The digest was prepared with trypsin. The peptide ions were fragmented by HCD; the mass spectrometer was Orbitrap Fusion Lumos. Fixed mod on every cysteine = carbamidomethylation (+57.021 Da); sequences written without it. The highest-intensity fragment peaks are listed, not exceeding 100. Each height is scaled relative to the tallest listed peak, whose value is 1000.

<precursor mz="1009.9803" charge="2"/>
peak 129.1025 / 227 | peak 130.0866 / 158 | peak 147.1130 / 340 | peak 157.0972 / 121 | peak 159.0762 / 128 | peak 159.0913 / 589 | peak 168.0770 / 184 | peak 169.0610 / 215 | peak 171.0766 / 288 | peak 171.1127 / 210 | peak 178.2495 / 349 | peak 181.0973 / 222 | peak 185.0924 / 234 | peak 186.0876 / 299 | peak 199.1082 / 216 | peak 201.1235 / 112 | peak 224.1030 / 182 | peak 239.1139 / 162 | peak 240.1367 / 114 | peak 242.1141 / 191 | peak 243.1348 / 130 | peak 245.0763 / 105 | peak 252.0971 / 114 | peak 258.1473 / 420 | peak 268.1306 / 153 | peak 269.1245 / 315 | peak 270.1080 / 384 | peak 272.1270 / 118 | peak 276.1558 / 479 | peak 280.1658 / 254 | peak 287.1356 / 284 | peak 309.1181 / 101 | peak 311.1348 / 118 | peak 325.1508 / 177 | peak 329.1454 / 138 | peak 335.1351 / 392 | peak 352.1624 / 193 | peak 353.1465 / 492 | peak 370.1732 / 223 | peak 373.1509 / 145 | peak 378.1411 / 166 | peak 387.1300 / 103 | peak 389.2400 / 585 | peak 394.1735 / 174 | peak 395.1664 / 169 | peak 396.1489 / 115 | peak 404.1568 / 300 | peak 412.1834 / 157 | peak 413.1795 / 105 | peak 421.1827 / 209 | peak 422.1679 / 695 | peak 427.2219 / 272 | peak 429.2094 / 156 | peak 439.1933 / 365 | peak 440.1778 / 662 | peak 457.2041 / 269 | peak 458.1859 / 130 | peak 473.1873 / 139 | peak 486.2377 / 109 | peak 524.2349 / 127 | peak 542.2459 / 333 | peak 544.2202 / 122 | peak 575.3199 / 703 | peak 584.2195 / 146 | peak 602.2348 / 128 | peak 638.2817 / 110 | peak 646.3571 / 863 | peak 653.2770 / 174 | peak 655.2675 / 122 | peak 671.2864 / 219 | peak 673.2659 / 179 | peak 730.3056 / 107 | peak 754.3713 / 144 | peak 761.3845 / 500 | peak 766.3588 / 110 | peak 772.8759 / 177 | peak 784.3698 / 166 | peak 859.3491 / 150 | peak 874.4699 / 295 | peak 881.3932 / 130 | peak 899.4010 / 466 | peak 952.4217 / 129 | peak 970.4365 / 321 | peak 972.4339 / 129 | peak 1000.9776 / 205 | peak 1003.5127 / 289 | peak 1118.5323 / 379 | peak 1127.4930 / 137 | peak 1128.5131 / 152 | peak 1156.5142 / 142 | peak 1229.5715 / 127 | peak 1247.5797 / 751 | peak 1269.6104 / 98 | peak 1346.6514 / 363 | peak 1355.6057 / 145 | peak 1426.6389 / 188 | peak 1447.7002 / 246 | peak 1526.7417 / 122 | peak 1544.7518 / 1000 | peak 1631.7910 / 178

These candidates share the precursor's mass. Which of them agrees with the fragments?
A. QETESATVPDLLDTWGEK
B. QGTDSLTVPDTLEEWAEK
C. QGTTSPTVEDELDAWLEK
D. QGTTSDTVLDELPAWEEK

Answer: C
Matching the b and y ions to the spectrum gives 2 for A, 4 for B, 17 for C and 7 for D.

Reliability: very high, 99%
Fragment annotation: y1-18 = 129.1025, y1-17 = 130.0866, y1 = 147.1130, int. SP-28 = 157.0972, int. GT = 159.0762, imm W = 159.0913, b2-18 = 168.0770, b2-17 = 169.0610, int. PT-28 = 171.1127, int. PT-18 = 181.0973, int. SP = 185.0924, b2 = 186.0876, int. PT = 199.1082, int. TV = 201.1235, int. EL = 243.1348, int. ED = 245.0763, y2-18 = 258.1473, b3-18 = 269.1245, b3-17 = 270.1080, y2 = 276.1558, b3 = 287.1356, b4-18 = 370.1732, int. DAW = 373.1509, y3 = 389.2400, int. PTVE = 427.2219, b5-18 = 457.2041, b5-17 = 458.1859, int. VEDE = 473.1873, int. LDAW = 486.2377, int. PTVED = 542.2459, y4 = 575.3199, y5 = 646.3571, int. PTVEDE = 671.2864, b8-18 = 754.3713, y6 = 761.3845, y13^2 = 772.8759, y7 = 874.4699, parent-18^2 = 1000.9776, y8 = 1003.5127, y9 = 1118.5323, b11-18 = 1127.4930, y10-18 = 1229.5715, y10 = 1247.5797, y11 = 1346.6514, b13-18 = 1355.6057, b14-18 = 1426.6389, y12 = 1447.7002, y13-18 = 1526.7417, y13 = 1544.7518, y14 = 1631.7910